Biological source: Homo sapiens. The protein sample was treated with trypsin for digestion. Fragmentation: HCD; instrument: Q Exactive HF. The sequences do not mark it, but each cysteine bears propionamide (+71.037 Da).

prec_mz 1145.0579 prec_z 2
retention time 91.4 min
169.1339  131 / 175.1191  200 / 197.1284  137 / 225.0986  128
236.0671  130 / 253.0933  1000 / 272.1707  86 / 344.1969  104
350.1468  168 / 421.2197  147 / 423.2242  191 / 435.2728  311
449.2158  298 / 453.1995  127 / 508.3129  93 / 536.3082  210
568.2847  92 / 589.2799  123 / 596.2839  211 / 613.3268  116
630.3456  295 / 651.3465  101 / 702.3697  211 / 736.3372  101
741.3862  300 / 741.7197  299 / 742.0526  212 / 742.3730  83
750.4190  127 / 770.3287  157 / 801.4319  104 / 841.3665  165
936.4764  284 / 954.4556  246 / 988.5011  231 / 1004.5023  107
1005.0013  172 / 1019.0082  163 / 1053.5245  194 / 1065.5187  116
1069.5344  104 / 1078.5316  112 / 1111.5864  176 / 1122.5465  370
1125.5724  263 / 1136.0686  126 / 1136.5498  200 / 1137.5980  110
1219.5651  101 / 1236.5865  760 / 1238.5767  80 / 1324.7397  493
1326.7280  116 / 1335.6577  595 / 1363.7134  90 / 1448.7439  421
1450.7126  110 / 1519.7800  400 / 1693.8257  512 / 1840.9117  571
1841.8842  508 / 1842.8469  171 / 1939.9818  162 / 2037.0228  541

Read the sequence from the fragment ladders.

The precursor's neutral mass is 2288.101 Da, given m/z 1145.0579 and charge 2+.

Reading from the C-terminal end, the y series starts at water plus a proton (19.018):
y1 175.1191: +156.1013 = R
y3 435.2728: +260.1537 = a gap consistent with F + L/I
y5 651.3465: +216.0737 = a gap consistent with D + T, or E + S
y6 750.4190: +99.0725 = V
y8 936.4764: +186.0574 = a gap consistent with A + D, or E + G
y9 1065.5187: +129.0423 = E
y10 1122.5465: +57.0278 = G
y11 1236.5865: +114.0400 = N
y12 1335.6577: +99.0712 = V
y13 1448.7439: +113.0862 = L/I
y14 1519.7800: +71.0361 = A
y15 1693.8257: +174.0457 = C(+71.04)
y16 1840.9117: +147.0860 = F
y17 1939.9818: +99.0701 = V
y18 2037.0228: +97.0410 = P
Step from the final y ion to the whole peptide (MH+): 252.09 = a gap consistent with D + H

In the b series, reading runs from the N-terminus and begins at a proton (1.007):
b2 253.0933: +252.0860 = a gap consistent with D + H
b3 350.1468: +97.0535 = P
b4 449.2158: +99.0690 = V
b5 596.2839: +147.0681 = F
b6 770.3287: +174.0448 = C(+71.04)
b7 841.3665: +71.0378 = A
b8 954.4556: +113.0891 = L/I
b9 1053.5245: +99.0689 = V

What the steps support is <252.0860>PVFCALVNGE<186.0574>V<216.0737><260.1537>R; they leave the rest open. Read L as L or I.

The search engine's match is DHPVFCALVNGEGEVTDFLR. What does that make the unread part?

DH accounts for the 252.0860 gap (calc. 252.086).
GE accounts for the 186.0574 gap (calc. 186.064).
TD accounts for the 216.0737 gap (calc. 216.075).
FL accounts for the 260.1537 gap (calc. 260.152).
Its calculated mass is 2288.090 Da, and the precursor gives 2288.101.

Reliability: 0.99
Marked peaks: 175.1191 y1, 435.2728 y3, 651.3465 y5, 750.4190 y6, 936.4764 y8, 1065.5187 y9, 1122.5465 y10, 1236.5865 y11, 1335.6577 y12, 1448.7439 y13, 1519.7800 y14, 1693.8257 y15, 1840.9117 y16, 1939.9818 y17, 2037.0228 y18, 1019.0082 y18++, 253.0933 b2, 350.1468 b3, 449.2158 b4, 596.2839 b5, 770.3287 b6, 841.3665 b7, 954.4556 b8, 1053.5245 b9, 1219.5651 y11-NH3, 1078.5316 y19-H2O++, 225.0986 a2, 421.2197 a4, 1136.5498 prec-NH3++, 169.1339 internal PV-CO, 197.1284 internal PV, 344.1969 internal PVF, 589.2799 internal PVFCA, 702.3697 internal PVFCAL